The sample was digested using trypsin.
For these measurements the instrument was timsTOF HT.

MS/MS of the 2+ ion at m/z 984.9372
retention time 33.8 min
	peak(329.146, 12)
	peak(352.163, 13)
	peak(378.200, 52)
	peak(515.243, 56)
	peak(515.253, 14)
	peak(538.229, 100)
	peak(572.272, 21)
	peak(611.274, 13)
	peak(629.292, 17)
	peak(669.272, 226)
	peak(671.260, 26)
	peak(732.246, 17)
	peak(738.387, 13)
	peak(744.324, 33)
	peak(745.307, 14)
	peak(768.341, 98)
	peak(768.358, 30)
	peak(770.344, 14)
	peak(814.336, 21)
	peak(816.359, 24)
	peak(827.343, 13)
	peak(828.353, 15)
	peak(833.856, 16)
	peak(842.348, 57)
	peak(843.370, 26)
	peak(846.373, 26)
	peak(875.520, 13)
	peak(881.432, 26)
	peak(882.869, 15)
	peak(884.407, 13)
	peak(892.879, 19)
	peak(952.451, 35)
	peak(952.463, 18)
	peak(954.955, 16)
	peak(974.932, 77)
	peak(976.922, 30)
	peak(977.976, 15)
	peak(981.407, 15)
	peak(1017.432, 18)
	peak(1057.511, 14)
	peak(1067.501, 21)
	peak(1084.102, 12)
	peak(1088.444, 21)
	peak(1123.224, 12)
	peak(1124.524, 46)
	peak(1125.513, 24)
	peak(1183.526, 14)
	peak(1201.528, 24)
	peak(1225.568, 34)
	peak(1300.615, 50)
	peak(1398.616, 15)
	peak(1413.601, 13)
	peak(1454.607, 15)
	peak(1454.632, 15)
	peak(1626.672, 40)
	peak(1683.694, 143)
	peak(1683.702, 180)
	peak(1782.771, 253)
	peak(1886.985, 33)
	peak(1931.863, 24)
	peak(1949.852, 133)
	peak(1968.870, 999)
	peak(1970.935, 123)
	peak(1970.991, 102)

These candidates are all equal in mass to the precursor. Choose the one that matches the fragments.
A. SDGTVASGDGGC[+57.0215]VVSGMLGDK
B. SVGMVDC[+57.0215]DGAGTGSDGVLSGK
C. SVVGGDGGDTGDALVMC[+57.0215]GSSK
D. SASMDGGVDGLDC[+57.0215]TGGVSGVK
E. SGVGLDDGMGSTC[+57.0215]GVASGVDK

Answer C: SVVGGDGGDTGDALVMC[+57.0215]GSSK. b and y ion matches: 0 for A, 1 for B, 22 for C, 0 for D and 0 for E.

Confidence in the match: 0.99
Peak annotations:
int(VGGD): 329.15
y4: 378.20
b6: 515.24
y5: 538.23
b7: 572.27
b8-18: 611.27
b8: 629.29
y6: 669.27
b9: 744.32
y7: 768.34
b10-18: 827.34
y18^2: 842.35
y8: 881.43
y19-18^2: 882.87
y9: 952.46
b12: 1017.43
y10: 1067.50
b13: 1088.44
y11: 1124.52
b14-18: 1183.53
b14: 1201.53
y12: 1225.57
b15: 1300.62
y15: 1454.63
y17: 1626.67
y18: 1683.69
y19: 1782.77
prec: 1968.87